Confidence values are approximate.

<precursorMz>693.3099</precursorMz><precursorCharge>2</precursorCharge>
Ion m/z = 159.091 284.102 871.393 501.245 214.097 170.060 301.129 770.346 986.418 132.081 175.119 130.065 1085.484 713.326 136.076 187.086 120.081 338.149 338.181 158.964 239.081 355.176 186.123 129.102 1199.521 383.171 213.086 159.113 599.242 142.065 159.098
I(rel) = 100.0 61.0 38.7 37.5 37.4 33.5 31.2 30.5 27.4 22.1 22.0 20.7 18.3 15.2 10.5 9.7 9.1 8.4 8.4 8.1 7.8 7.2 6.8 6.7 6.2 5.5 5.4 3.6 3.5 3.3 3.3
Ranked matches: {"WNVDTGPDYYR": 0.99}
Elemental formula: C63H84N16O20 | Calculated monoisotopic mass: 1384.6048 Da | Mass error: +0.3 ppm | Share of listed intensity explained: 69% | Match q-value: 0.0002 | Protein's organism: Mus musculus
Matched peaks:
159.091 → imm(W)
284.102 → b(2)-NH3
871.393 → y(7)
501.245 → y(3)
301.129 → b(2)
770.346 → b(7)
986.418 → y(8)
175.119 → y(1)
1085.484 → y(9)
713.326 → y(5)
136.076 → imm(Y)
338.181 → y(2)
1199.521 → y(10)
383.171 → b(3)-NH3
213.086 → PD internal
599.242 → b(5)-NH3

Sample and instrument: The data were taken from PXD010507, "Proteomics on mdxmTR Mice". The sample is from Mus musculus. Label-free proteomics of skeletal muscle from mdxmTR mice, a Duchenne muscular dystrophy model lacking dystrophin and the telomerase RNA component. Sample conditions: strain: mdxmTR; material: skeletal muscle. The peptides result from digestion with trypsin. Acquisition instrument: Q Exactive.